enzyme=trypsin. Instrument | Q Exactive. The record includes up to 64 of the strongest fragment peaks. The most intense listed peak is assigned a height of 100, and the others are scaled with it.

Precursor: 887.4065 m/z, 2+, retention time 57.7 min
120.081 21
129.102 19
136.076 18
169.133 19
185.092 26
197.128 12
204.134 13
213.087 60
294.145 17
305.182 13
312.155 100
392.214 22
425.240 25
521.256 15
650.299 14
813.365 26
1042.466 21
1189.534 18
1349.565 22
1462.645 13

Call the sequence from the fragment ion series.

The neutral mass calculated from the precursor m/z 887.4065 and charge 2+ is 1772.798 Da.

The y ladder begins at 19.018 (water plus a proton) and is read from the C-terminus:
y2 204.134: +185.116 = possibly G + K (order not shown)
y3 305.182: +101.048 = T
y4 392.214: +87.032 = S
y5 521.256: +129.042 = E
y6 650.299: +129.043 = E
y7 813.365: +163.066 = Y
y9 1042.466: +229.101 = possibly Q + T (order not shown)
y10 1189.534: +147.068 = F
y11 1349.565: +160.031 = C(+57.02)
y12 1462.645: +113.080 = L/I
Subtracting the last y ion from MH+: 311.16 = unidentified residues

b series, read from the N-terminus, beginning at a proton (1.007):
b2 213.087: +212.080 = possibly D + P (order not shown)
b3 312.155: +99.068 = V
b4 425.240: +113.085 = L/I

From these steps alone: <212.080>VLC(cam)F<229.101>YEEST<185.116>. Each L may be isoleucine.

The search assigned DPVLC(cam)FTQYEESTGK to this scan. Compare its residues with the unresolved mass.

212.080 = DP (calculated 212.080)
229.101 = TQ (calculated 229.106)
185.116 = GK (calculated 185.116)
Peptide mass: 1772.793 Da (calculated).

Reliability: very strong
Peak labels: 120.081: imm. F, 129.102: y1-H2O, 136.076: imm. Y, 169.133: internal PV-CO, 185.092: a2, 197.128: internal PV, 204.134: y2, 213.087: b2, 294.145: b3-H2O, 305.182: y3, 312.155: b3, 392.214: y4, 425.240: b4, 521.256: y5, 650.299: y6, 813.365: y7, 1042.466: y9, 1189.534: y10, 1349.565: y11, 1462.645: y12